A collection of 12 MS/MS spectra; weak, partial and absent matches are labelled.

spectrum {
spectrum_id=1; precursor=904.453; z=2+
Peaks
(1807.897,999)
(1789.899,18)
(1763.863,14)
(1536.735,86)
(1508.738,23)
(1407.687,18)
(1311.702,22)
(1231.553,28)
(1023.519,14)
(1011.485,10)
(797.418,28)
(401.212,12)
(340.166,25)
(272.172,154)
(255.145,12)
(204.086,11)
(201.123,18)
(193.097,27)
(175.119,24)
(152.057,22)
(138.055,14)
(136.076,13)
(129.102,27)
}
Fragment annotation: 1807.897 parent; 272.172 y2; 1536.735 b13; 797.418 y7; 193.097 a1; 340.166 a2; 175.119 y1; 1508.738 a13; 1311.702 y12; 1407.687 b12; 1023.519 y9-NH3; 136.076 Y immonium; 255.145 y2-NH3; 401.212 y3; 1011.485 b8
Match: (+57.02)-YFETAVSRPGLEEPR
Confidence: unlikely, 35%

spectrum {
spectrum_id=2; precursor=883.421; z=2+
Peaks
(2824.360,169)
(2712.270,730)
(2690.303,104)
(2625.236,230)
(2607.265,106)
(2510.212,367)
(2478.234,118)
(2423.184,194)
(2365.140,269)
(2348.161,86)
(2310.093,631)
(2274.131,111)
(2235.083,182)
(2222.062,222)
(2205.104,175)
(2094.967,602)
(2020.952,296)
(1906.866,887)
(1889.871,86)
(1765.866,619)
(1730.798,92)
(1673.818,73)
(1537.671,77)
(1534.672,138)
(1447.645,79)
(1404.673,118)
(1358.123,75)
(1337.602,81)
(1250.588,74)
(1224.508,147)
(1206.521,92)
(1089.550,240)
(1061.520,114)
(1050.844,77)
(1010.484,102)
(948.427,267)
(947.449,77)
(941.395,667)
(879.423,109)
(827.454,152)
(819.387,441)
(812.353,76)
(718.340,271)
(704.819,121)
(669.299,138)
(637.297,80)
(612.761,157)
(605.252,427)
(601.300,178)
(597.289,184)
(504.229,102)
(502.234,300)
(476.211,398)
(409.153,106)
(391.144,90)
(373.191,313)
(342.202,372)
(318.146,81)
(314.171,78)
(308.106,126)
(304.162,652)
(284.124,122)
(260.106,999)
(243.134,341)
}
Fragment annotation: 304.162 y2; 827.454 b8; 669.299 y12++; 704.819 y13++; 1337.602 y12; 1537.671 y14; 1250.588 y11
Match: AREASAKLESSSEDER with an M+1 precursor
Confidence: likely, 65%

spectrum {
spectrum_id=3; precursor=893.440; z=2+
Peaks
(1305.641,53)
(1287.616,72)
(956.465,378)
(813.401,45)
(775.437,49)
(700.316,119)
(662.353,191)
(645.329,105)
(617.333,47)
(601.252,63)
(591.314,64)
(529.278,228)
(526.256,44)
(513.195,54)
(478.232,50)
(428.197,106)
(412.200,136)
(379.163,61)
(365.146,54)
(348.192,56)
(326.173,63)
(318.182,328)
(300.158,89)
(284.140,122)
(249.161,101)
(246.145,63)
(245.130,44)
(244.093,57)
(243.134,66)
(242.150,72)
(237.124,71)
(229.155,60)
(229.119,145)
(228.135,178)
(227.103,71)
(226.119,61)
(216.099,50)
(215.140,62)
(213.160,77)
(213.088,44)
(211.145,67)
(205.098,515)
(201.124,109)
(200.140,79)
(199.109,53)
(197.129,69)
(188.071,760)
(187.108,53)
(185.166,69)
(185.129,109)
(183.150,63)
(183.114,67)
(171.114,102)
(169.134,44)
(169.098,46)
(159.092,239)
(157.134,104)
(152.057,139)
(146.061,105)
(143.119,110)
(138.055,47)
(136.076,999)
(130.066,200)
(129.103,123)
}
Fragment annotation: 136.076 Y immonium; 205.098 y1; 318.182 y2; 159.092 W immonium; 662.353 b6; 185.129 b2; 645.329 b6-NH3; 157.134 a2; 300.158 int. LGE; 1287.616 b12-H2O; 379.163 int. NTY; 348.192 b3; 365.146 int. YSN; 1305.641 b12; 478.232 int. LYSN; 775.437 b7
Match: ALYSNILGEENTYLW
Confidence: confident, 99%
Protein's organism: Mus musculus
Order not shown by the fragments: A1-L2, S4-I6, G8-T12

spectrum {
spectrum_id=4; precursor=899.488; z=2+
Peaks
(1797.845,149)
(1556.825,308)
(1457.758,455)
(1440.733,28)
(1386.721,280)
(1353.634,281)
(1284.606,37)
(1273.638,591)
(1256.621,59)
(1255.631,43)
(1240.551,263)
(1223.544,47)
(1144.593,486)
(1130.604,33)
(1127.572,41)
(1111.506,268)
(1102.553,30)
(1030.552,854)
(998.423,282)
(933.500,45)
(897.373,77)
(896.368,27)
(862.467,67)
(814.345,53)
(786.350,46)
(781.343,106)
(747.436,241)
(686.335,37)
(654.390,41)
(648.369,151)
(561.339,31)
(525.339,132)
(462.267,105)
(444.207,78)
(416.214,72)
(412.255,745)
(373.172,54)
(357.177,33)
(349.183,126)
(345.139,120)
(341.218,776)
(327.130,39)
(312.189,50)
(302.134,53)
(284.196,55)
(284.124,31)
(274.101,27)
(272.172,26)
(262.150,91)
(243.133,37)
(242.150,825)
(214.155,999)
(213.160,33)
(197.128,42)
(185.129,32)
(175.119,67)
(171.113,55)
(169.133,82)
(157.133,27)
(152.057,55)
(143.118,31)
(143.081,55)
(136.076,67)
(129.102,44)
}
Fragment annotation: none made
Match: no confident match

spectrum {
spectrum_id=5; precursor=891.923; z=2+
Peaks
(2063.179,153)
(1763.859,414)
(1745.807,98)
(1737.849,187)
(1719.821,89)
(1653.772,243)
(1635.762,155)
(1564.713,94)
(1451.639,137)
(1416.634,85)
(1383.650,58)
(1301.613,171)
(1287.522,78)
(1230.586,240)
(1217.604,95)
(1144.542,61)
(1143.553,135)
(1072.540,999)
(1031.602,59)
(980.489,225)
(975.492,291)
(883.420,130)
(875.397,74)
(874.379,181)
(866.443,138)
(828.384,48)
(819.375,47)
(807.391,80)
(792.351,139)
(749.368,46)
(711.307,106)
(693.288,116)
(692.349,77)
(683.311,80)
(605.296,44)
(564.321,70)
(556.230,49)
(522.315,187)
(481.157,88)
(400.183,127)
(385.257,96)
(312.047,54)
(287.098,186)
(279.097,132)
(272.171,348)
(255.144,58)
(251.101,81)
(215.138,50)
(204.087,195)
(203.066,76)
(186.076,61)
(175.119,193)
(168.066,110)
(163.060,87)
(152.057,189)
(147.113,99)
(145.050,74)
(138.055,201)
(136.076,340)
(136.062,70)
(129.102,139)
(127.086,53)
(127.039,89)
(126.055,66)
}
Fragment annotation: 1072.540 y10; 272.171 y2; 136.076 Y immonium; 975.492 y9; 175.119 y1; 287.098 b2; 883.420 parent-NH3++; 400.183 b3; 693.288 b6-H2O; 711.307 b6; 683.311 a6; 1383.650 y13; 255.144 y2-NH3; 556.230 b5-H2O; 605.296 y11++
Match: (+57.02)-NDISSHPPVEGSYAPR
Confidence: unlikely, 35%
Competing matches: ND(+57.02)ISSHPPVEGSYAPR (unlikely, 5%)
These differ only in where the modification sits.

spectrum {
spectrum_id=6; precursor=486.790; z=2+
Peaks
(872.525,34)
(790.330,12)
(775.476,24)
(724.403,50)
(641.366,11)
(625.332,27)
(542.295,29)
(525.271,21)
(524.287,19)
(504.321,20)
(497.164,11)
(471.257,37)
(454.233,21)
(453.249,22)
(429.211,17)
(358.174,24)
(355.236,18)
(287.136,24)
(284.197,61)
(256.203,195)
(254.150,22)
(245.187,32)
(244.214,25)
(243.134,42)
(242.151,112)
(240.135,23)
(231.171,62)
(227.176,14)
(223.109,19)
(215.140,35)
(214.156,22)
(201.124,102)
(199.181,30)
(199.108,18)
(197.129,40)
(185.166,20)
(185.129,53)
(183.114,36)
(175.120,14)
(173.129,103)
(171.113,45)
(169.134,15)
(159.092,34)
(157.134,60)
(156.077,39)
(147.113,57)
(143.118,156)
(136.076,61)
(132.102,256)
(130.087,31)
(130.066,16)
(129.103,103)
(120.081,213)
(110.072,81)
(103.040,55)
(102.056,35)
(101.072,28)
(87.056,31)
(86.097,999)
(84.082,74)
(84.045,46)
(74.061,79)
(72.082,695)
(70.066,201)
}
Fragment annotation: 86.097 L/I immonium; 72.082 V immonium; 132.102 y1; 143.118 int. AV-CO; 242.151 int. AAV; 173.129 int. VT-CO; 201.124 int. VT; 74.061 T immonium; 231.171 y2; 157.134 a2; 185.129 b2; 724.403 b8-H2O; 171.113 int. AV; 471.257 b5; 183.114 int. VT-H2O; 87.056 N immonium; 542.295 b6; 287.136 int. ATN; 358.174 int. ATNA; 453.249 b5-H2O; 454.233 b5-NH3; 525.271 b6-NH3; 524.287 b6-H2O; 641.366 b7
Match: LATNAAVTVL
Confidence: probable, 90%
Order not shown by the fragments: L1-A2, T3-A5

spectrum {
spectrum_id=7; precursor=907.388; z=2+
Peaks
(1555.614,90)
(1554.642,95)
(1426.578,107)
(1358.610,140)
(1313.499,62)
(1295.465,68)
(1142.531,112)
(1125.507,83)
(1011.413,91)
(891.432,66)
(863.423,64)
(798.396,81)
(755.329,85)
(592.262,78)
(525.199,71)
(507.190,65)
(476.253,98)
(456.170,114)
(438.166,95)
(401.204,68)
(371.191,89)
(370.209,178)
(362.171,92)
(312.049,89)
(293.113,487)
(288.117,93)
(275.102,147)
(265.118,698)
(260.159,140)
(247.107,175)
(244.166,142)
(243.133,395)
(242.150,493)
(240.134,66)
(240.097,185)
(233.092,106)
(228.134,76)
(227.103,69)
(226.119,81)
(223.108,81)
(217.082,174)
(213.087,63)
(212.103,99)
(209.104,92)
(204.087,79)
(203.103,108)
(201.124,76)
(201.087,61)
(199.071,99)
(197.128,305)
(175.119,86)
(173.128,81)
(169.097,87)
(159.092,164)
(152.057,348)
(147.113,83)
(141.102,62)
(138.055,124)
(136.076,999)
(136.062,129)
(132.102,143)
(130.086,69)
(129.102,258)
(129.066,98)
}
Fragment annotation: 136.076 Y immonium; 265.118 a2; 242.150 y2-H2O; 293.113 b2; 243.133 y2-NH3; 370.209 y3-H2O; 217.082 int. SE; 275.102 b2-H2O; 132.102 y1; 1358.610 y12; 260.159 y2; 456.170 b3; 1142.531 y10; 1426.578 b12; 199.071 int. SE-H2O; 438.166 b3-H2O; 1554.642 b13; 371.191 y3-NH3; 1125.507 y10-NH3; 798.396 y6; 525.199 b4-H2O; 1295.465 b11-H2O; 1313.499 b11; 201.087 int. EA
Match: EYYSEADASHC(+57.02)IQQI
Confidence: confident, 99%
Order not shown by the fragments: E1-Y2, S4-E5, A6-S9, H10-C11

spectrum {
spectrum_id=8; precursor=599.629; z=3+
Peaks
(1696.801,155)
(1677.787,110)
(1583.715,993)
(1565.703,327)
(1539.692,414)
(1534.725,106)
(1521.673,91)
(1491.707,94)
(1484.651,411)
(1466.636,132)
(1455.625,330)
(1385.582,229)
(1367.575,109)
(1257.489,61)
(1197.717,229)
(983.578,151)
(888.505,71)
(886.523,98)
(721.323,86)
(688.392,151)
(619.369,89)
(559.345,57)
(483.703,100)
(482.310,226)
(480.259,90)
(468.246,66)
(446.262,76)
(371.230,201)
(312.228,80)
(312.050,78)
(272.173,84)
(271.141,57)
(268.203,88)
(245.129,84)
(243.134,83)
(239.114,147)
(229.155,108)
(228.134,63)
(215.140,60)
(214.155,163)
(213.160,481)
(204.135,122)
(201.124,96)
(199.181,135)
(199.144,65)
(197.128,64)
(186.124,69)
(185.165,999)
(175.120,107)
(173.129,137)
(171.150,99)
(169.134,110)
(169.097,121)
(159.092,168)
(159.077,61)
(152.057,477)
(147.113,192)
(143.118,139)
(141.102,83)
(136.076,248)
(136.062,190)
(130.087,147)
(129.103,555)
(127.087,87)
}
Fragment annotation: none made
Match: unknown

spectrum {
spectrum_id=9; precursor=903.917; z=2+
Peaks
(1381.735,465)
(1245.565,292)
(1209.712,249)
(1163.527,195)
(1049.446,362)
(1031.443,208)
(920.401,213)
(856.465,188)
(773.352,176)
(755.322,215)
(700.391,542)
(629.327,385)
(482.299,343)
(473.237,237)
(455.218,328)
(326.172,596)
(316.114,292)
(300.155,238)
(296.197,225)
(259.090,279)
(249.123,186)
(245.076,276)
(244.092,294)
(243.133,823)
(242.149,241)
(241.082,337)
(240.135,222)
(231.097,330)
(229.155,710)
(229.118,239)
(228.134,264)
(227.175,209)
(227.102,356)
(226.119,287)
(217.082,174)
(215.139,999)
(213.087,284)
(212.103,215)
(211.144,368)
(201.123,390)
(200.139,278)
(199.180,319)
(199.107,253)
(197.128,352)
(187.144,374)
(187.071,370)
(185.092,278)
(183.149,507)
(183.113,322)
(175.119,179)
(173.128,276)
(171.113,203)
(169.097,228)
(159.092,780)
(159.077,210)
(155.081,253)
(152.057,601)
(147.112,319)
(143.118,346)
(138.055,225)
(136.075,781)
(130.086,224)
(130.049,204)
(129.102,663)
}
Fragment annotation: 215.139 a2; 243.133 b2; 229.155 y2; 326.172 b3-H2O; 211.144 y2-H2O; 1049.446 b9; 1245.565 b11-H2O; 316.114 int. GEE; 300.155 int. EGL; 473.237 b4-H2O; 920.401 b8; 1031.443 b9-H2O; 773.352 b7-H2O
Match: EITFENGEELTEEGLP
Confidence: probable, 90%
Protein's organism: Mus musculus
Order not shown by the fragments: E1-I2, T3-E8, L10-G14, L15-P16

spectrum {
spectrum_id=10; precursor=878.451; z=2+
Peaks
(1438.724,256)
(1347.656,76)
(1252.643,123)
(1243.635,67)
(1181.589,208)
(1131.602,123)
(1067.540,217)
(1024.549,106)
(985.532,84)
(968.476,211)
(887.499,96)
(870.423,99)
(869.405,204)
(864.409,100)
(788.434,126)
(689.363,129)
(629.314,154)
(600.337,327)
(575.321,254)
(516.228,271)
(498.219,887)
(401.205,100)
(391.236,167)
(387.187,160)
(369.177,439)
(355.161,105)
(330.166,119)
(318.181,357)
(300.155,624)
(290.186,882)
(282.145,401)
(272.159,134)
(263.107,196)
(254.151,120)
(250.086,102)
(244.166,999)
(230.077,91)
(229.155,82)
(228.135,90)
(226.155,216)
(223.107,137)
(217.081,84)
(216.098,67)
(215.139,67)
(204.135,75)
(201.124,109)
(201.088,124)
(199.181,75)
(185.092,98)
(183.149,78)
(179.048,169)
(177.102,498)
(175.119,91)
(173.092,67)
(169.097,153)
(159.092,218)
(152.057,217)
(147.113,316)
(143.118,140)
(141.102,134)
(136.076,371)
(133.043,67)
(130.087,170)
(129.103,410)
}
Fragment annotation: 244.166 y2; 290.186 a2; 177.102 a1; 129.103 y1-H2O; 318.181 b2; 147.113 y1; 1438.724 y12; 575.321 y5; 159.092 W immonium; 1067.540 b8; 226.155 y2-H2O; 968.476 b7; 1181.589 b9; 869.405 b6; 130.087 y1-NH3; 391.236 y3; 689.363 y6; 788.434 y7; 1252.643 y11; 1024.549 y9; 185.092 int. PS; 887.499 y8; 1347.656 b11-H2O
Match: (+57.02)-FLWNNHVVNPSFPK
Confidence: likely, 70%

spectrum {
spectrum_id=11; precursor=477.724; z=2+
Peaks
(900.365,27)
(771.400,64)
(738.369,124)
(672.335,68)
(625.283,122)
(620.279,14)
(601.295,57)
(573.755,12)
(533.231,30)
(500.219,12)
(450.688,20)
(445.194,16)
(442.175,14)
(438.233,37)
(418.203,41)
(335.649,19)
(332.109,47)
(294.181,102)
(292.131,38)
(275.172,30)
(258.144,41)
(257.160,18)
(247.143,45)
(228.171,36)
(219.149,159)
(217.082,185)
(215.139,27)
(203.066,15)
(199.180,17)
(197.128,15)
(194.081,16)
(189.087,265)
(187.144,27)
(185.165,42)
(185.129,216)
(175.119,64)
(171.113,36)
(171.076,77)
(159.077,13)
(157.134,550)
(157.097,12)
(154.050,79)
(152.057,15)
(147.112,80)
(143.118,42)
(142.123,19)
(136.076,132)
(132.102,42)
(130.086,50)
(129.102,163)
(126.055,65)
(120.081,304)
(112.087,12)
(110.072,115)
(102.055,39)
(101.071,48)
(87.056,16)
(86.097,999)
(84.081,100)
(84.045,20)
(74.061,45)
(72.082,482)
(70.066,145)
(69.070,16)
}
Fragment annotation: 86.097 L/I immonium; 120.081 F immonium; 189.087 a2; 217.082 b2; 129.102 y1-H2O; 738.369 y6; 625.283 y5; 294.181 y2; 84.081 K-NH3 immonium; 147.112 y1; 130.086 y1-NH3; 332.109 int. SDE; 102.055 E immonium; 84.045 E-H2O immonium; 445.194 int. EISD
Match: SEISDEFK
Confidence: possible, 50%

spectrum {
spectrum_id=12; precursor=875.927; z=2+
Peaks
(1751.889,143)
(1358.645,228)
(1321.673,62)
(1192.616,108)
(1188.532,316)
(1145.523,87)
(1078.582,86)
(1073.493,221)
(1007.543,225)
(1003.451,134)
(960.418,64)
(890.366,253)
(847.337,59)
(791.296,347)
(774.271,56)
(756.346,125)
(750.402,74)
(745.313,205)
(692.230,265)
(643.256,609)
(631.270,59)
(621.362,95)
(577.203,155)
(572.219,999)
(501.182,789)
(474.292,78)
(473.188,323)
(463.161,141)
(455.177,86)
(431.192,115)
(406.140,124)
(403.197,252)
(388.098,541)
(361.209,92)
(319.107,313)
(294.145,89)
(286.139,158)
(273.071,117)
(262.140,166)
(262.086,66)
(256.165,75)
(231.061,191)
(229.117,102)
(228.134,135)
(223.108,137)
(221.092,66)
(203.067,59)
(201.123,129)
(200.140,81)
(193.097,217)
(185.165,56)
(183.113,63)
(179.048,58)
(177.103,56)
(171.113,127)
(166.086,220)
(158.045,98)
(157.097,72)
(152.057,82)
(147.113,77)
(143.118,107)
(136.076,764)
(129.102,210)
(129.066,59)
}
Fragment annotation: 136.076 Y immonium; 1188.532 b10; 1358.645 b12; 166.086 y1; 286.139 b3; 223.108 y2; 228.134 int. GVA; 171.113 b2; 431.192 b4-H2O; 143.118 a2; 294.145 y3; 960.418 b8; 847.337 b7
Match: VADYM(+15.99)NHLIDIGVAGF
Confidence: probable, 90%
Competing matches: VADYMNH(+15.99)LIDIGVAGF (unlikely, 5%)
These differ only in where the modification sits.
Order not shown by the fragments: V1-A2, Y4-H7, I9-D10, I11-G12

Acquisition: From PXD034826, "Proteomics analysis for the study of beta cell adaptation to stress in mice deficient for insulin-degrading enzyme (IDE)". The sample is from Mus musculus. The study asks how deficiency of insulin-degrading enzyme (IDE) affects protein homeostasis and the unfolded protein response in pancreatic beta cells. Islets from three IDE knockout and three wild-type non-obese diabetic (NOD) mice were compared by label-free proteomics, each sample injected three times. Enzymatic digestion was performed using trypsin. Acquisition was done on timsTOF. The software merged each recognised isotope cluster into one peak at charge 1.